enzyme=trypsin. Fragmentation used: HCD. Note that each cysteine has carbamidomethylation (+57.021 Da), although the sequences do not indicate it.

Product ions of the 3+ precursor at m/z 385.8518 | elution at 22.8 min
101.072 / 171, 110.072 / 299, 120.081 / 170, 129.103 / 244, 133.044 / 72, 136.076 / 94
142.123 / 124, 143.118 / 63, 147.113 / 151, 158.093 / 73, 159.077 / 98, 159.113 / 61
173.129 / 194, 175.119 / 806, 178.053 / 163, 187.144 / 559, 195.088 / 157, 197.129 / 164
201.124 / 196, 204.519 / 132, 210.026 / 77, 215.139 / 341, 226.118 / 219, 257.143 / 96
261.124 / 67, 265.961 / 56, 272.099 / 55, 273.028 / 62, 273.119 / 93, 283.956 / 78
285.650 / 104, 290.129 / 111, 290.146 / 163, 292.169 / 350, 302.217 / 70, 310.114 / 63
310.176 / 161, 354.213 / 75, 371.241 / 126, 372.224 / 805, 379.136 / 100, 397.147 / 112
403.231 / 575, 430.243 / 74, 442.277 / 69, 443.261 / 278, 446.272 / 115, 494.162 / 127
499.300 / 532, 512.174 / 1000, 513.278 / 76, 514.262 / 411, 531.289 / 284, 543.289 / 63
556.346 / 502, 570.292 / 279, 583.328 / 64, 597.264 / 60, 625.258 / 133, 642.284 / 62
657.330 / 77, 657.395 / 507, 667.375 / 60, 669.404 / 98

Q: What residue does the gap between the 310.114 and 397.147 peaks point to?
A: The two peaks differ by 87.033; this matches serine (S), residue mass 87.032.

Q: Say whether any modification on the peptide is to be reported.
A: No reportable modification.

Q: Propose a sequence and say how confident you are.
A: HGDSDLQLDR - 0.99

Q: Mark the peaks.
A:
imm. Q 101.072
imm. H 110.072
y1-17 158.093
y1 175.119
b2 195.088
y4-18^2+ 257.143
y2-17 273.119
y2 290.146
b3 310.114
b4-18 379.136
b4 397.147
y3 403.231
b5-18 494.162
b5 512.174
y4-18 513.278
y4-17 514.262
y4 531.289
a6 597.264
b6 625.258